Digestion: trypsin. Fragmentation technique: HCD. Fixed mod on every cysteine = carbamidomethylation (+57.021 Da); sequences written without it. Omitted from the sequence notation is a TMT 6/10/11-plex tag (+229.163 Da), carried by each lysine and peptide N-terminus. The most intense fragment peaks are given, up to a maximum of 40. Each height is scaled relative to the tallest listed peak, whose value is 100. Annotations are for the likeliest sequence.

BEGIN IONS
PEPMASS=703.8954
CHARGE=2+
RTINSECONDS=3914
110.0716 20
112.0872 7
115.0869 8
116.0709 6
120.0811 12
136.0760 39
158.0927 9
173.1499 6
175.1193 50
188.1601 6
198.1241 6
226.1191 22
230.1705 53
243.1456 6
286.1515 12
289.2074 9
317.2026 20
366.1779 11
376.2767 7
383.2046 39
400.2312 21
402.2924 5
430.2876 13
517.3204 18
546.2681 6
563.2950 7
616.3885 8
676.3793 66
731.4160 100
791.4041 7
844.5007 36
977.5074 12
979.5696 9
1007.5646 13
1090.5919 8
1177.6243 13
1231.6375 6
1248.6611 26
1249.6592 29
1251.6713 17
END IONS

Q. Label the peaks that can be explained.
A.
- y1 +R, 175.12
- y3 +PQ, 400.23
- y4 +Y, 563.30
- y5 +L, 676.38
- y6 +D, 791.40
- y8 +SV, 977.51
- y9 +L, 1090.59
- b1 +S, 317.20
- b2 +L, 430.29
- b3 +S, 517.32
- b4 +V, 616.39
- b5 +D, 731.42
- b6 +L, 844.50
- b7 +Y, 1007.56
- y1-NH3, 158.09
- y2-NH3, 286.15
- y3-NH3, 383.20
- y4-NH3, 546.27
- a1, 289.21
- a2, 402.29
- a7, 979.57
- internal PQ-CO, 198.12
- internal PQ, 226.12
- imm R-NH3, 112.09
- imm Y, 136.08
- intact tag, 230.17

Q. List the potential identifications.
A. SLSVDLYPQR
Probability: 0.99
Next best: none close

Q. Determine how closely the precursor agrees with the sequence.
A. Theory gives m/z 703.8957; the error is then -0.4 ppm.